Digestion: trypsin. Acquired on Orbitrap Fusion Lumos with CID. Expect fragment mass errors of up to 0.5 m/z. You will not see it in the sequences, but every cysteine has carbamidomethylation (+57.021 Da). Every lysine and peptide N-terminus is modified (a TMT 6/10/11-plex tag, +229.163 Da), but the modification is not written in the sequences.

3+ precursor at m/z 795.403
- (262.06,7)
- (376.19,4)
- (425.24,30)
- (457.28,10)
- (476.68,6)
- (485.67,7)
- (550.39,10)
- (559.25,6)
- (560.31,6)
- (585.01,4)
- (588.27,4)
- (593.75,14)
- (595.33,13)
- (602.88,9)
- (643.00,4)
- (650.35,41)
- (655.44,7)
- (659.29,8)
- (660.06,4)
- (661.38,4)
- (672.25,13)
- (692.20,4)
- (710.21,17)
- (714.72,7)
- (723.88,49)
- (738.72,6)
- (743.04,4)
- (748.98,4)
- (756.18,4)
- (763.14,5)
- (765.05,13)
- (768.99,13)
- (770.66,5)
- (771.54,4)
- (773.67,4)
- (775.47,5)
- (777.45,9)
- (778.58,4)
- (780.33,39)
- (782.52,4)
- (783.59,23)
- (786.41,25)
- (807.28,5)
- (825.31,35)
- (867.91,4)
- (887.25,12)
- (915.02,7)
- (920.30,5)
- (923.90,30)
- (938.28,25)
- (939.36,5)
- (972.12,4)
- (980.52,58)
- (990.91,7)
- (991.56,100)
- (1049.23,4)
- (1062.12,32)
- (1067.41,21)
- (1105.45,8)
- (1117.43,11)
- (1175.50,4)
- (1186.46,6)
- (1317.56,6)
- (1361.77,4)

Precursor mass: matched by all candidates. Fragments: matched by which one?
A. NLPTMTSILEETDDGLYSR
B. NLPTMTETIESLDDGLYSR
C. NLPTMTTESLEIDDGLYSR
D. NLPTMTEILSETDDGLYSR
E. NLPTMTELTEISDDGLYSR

C, NLPTMTTESLEIDDGLYSR.

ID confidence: 99%
Peak assignments: 262.06: y2 +SR, 425.24: y3 +Y, 595.33: y5 +GL, 710.21: y6 +D, 825.31: y7 +D, 938.28: y8 +I, 1067.41: y9 +E, 457.28: b2 +NL, 655.44: b4 +PT, 786.41: b5 +M, 887.25: b6 +T, 1117.43: b8 +TE, 602.88: b9 2+ +S, 1317.56: b10 +L, 659.29: b10 2+, 723.88: b11 2+ +E, 780.33: b12 2+ +I, 923.90: b15 2+ +DDG, 980.52: b16 2+ +L, 1062.12: b17 2+ +Y, 1105.45: b18 2+ +S, 692.20: y6-H2O, 807.28: y7-H2O, 920.30: y8-H2O, 1186.46: b9-H2O, 593.75: b9-H2O 2+, 650.35: b10-H2O 2+, 915.02: b15-H2O 2+, 939.36: y8 M+1